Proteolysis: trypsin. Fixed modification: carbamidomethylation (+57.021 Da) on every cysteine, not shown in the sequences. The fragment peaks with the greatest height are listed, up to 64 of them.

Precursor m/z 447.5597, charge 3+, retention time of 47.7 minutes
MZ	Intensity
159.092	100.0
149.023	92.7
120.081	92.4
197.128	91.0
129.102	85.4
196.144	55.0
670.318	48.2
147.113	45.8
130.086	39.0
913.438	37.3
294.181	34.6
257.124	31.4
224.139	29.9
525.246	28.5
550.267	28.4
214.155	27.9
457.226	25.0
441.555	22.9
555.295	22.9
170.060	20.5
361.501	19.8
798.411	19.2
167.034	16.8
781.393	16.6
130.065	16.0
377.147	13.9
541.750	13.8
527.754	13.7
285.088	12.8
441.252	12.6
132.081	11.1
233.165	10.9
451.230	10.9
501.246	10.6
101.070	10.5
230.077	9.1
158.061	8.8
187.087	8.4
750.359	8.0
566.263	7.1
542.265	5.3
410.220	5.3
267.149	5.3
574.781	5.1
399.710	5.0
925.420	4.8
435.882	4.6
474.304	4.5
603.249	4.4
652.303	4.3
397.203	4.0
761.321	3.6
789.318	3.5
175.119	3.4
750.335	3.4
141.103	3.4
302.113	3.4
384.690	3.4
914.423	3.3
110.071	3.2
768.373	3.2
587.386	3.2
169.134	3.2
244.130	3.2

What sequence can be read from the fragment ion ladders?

The precursor's neutral mass is 1339.657 Da, given m/z 447.5597 and charge 3+.

Stepping through the y ions from the C-terminus, beginning from water plus a proton (19.018):
y1 147.113: +128.095 = K
y2 294.181: +147.068 = F
y3 441.252: +147.071 = F
y4 555.295: +114.043 = N
y5 670.318: +115.023 = D
y6 798.411: +128.093 = K
y7 913.438: +115.027 = D
Final y -> MH+: 427.23 = a stretch of undetermined residues

Partial sequence: (427.23 Da)DKDNFFK.

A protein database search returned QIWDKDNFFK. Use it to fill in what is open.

427.23 Da is QIW, whose residues add up to 427.222.
Peptide mass: 1339.656 Da (calculated).

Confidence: 0.99
Ions assigned:
- a1, 101.07
- immonium F, 120.08
- y1-18, 129.10
- y1-17, 130.09
- y1, 147.11
- immonium W, 159.09
- a2, 214.16
- b2-18, 224.14
- internal DN, 230.08
- internal DK, 244.13
- y2, 294.18
- internal WD, 302.11
- internal DNF, 377.15
- b6-18(2+), 384.69
- y6(2+), 399.71
- b3-18, 410.22
- y3, 441.25
- precursor-18(3+), 441.56
- y7(2+), 457.23
- b4-18, 525.25
- y8-17(2+), 541.75
- y8(2+), 550.27
- y4, 555.30
- y5-18, 652.30
- y5, 670.32
- b6-18, 768.37
- y6-17, 781.39
- y6, 798.41
- y7, 913.44